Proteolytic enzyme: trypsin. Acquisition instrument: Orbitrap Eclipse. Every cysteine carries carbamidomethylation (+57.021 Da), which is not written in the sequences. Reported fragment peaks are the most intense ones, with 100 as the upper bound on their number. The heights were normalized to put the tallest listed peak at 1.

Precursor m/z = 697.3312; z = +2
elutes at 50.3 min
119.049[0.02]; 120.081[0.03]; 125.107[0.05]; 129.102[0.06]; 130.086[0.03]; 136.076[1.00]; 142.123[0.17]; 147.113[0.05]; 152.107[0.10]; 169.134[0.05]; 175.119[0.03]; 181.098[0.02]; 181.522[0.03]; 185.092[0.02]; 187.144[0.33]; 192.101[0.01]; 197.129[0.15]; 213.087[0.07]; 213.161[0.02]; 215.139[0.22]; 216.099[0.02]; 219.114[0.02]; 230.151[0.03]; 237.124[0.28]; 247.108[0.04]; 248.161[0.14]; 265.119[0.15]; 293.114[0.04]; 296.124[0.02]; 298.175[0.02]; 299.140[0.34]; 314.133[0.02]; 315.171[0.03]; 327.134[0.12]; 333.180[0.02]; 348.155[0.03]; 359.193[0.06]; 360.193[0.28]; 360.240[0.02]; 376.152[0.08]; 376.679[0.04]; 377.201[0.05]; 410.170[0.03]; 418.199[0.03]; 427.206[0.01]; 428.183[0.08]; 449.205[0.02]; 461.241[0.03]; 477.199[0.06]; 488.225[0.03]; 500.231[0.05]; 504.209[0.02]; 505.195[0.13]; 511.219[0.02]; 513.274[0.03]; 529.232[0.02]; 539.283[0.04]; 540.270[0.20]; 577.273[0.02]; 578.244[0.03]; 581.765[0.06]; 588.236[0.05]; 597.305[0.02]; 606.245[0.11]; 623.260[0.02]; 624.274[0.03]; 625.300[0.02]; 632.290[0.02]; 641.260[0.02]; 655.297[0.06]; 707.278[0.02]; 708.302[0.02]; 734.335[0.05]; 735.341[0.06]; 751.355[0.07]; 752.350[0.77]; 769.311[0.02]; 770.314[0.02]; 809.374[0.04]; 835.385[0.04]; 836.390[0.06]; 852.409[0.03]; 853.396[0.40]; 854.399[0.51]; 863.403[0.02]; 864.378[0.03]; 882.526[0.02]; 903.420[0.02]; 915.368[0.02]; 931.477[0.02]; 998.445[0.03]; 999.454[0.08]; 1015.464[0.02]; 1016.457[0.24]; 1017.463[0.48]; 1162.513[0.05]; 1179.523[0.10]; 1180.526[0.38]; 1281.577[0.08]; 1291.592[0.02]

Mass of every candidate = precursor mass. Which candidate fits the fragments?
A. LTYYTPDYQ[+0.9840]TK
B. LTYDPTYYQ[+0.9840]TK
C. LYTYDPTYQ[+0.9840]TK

(A)
Matched b and y ion counts: 14 for A, 9 for B and 9 for C.

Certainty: 99%
Annotation:
129.102	y1-H2O
130.086	y1-NH3
136.076	imm Y
147.113	y1
185.092	internal PD-CO
187.144	a2
197.129	b2-H2O
213.087	internal PD
215.139	b2
230.151	y2-H2O
237.124	internal TY-CO
247.108	internal TY-H2O
248.161	y2
265.119	internal TY
293.114	internal YQ[+0.9840]
296.124	internal TPD-H2O
299.140	internal YY-CO
314.133	internal TPD
327.134	internal YY
359.193	y3-H2O
360.193	b3-H2O
376.152	internal PDY
376.679	y6(2+)
377.201	y3
410.170	internal TYY-H2O
418.199	y7-H2O(2+)
427.206	y7(2+)
428.183	internal TYY
477.199	internal YTPD
505.195	internal PDYQ[+0.9840]
529.232	internal TYYT
540.270	y4
606.245	internal PDYQ[+0.9840]T
655.297	y5
734.335	y6-H2O
752.350	y6
835.385	y7-H2O
836.390	b7-H2O
853.396	y7
854.399	b7
998.445	y8-H2O
999.454	b8-H2O
1016.457	y8
1017.463	b8
1162.513	y9-NH3
1179.523	y9